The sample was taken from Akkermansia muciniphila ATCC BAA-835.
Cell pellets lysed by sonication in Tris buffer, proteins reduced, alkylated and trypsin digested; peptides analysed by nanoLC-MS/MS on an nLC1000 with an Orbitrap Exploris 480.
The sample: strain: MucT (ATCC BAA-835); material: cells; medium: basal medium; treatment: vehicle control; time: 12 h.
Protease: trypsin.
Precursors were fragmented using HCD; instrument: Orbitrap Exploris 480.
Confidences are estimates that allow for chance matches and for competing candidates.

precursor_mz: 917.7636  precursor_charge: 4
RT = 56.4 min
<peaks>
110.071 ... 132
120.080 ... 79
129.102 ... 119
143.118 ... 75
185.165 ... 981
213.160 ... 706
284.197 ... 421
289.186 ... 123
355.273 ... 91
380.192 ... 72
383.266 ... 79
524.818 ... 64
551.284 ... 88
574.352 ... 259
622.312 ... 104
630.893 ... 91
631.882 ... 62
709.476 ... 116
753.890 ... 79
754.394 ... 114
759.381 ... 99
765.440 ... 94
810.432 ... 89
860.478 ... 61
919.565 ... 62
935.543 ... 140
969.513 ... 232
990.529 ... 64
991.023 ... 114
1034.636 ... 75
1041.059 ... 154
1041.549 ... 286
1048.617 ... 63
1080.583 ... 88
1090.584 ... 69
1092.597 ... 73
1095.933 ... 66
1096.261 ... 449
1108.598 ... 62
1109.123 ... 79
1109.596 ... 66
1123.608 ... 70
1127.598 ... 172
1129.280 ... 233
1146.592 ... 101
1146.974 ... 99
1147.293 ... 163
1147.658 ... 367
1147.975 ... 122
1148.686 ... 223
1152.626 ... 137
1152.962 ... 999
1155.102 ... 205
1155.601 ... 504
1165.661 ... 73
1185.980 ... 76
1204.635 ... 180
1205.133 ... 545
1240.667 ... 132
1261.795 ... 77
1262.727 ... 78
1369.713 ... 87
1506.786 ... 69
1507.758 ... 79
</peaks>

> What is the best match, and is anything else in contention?
LVAVGLRPINNIVDITNFVLHELGTPLHAFDAAK
ID confidence: 99%

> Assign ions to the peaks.
185.17 → a(2)
213.16 → b(2)
1155.60 → y(21)^2+ isotope
284.20 → b(3)
574.35 → b(11)^2+
969.51 → y(9)
1155.10 → y(21)^2+
1204.64 → y(22)^2+
1127.60 → y(11)
1041.06 → y(19)^2+
1152.63 → y(32)^3+
110.07 → imm(H)
1240.67 → y(12)
289.19 → y(3)
129.10 → y(1)-18
709.48 → b(7)
754.39 → y(14)^2+ isotope
991.02 → y(18)^2+ isotope
622.31 → y(6)
1146.59 → y(21)-17^2+
759.38 → y(7)
630.89 → b(12)^2+
355.27 → a(4)
810.43 → y(15)^2+
551.28 → y(5)
1369.71 → y(13)
753.89 → y(14)^2+
383.27 → b(4)
120.08 → imm(F)
1262.73 → b(23)-17^2+
380.19 → y(7)^2+
1506.79 → y(14)
1095.93 → y(30)^3+
990.53 → y(18)^2+

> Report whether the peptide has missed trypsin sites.
Zero missed sites.

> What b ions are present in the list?
b2, b3, b4, b7, b11 and b12.

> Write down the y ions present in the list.
y3, y5, y6, y7, y9, y11, y12, y13, y14, y15, y18, y19, y21, y22, y30 and y32.